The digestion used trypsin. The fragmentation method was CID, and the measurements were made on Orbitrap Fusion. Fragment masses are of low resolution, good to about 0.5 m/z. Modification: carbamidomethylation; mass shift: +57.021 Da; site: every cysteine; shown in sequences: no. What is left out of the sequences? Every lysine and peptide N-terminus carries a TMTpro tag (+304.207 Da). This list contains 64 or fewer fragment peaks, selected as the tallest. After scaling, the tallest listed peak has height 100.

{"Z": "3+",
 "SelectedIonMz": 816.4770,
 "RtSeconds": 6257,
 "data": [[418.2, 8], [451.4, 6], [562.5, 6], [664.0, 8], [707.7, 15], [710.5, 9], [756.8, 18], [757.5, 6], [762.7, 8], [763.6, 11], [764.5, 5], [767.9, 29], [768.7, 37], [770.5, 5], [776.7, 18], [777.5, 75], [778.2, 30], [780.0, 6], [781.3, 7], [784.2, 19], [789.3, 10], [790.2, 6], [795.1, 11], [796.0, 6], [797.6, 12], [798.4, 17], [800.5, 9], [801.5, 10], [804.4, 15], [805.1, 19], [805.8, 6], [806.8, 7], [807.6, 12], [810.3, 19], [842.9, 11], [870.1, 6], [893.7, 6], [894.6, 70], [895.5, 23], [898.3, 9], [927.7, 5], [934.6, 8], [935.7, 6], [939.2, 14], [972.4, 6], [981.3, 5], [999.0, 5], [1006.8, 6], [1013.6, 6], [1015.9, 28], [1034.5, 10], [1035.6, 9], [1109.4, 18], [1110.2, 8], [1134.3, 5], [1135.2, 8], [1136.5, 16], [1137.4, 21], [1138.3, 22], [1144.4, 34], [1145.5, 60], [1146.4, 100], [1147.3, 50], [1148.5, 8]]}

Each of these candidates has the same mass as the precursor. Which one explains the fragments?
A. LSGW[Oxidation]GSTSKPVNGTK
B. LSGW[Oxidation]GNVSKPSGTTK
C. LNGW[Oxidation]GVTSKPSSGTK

B fits best.

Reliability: good
Interpreted peaks: b1 at 418.2, y1 at 451.4, b3 at 562.5, y7++ at 664.0, y8++ at 707.7, y4 at 710.5, b9-H2O++ at 768.7, b9++ at 777.5, y5 at 797.6, y10-H2O++ at 805.1, y11++ at 842.9, y6 at 894.6, y6 isotope at 895.5, b12++ at 898.3, b14++ at 999.0, y14++ at 1015.9, b7 at 1034.5